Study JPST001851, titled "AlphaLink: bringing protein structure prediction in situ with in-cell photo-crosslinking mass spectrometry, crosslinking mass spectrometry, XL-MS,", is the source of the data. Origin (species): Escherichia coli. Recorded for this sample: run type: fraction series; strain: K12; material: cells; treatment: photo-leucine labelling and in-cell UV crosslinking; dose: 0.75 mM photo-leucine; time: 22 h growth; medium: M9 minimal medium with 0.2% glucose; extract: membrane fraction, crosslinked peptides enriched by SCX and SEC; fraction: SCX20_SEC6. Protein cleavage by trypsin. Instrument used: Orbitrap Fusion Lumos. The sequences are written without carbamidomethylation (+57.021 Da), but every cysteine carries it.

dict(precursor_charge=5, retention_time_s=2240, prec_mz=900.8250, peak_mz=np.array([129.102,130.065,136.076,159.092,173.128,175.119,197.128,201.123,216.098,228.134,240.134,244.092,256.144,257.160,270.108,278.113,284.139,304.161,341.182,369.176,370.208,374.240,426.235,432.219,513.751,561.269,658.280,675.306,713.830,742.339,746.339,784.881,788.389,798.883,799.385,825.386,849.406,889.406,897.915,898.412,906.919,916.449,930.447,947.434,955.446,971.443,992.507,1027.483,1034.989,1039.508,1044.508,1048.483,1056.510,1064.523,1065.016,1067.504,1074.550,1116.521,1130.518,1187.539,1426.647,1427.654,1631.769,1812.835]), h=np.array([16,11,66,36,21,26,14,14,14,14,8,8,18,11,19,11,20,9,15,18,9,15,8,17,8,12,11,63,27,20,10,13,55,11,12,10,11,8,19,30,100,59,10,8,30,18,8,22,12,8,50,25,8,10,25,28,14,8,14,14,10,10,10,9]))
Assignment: YPNDQVGRHPFDGITDPWYNPGDVKGSDTNIQQLNEQER 98%
Modifications: none
Share of listed intensity explained: 78%
Bonds covered: 19 of 38
Neutral mass: 4499.089 Da
Order not shown by the fragments: Y1-R8, P10-D12, Y19-N20, P21-K25, G26-I31
Fragment ions: {"136.076": "Imm-Y", "159.092": "Imm-W", "175.119": "y1", "216.098": "int(TN)", "228.134": "int(QV)", "244.092": "int(DQ)", "256.144": "int(PW-CO)", "270.108": "int(PGD)", "278.113": "int(YN)", "284.139": "int(PW)", "304.161": "y2", "369.176": "int(PGDV)", "370.208": "int(IQQ)", "432.219": "y3", "513.751": "y8-H2O++", "561.269": "y4", "658.280": "y5-NH3", "675.306": "y5", "713.830": "b12++", "742.339": "b13++", "788.389": "y6", "798.883": "b14++", "799.385": "b14++ isotope", "849.406": "b15++", "897.915": "b16-H2O++", "898.412": "b16-NH3++", "906.919": "b16++", "916.449": "y7", "930.447": "b8", "955.446": "b17++", "1027.483": "y8-NH3", "1039.508": "a9", "1044.508": "y8", "1048.483": "b18++", "1064.523": "y19++", "1065.016": "y19++ isotope", "1067.504": "b9", "1426.647": "b12", "1427.654": "b12 isotope", "1631.769": "y14", "1812.835": "b16"}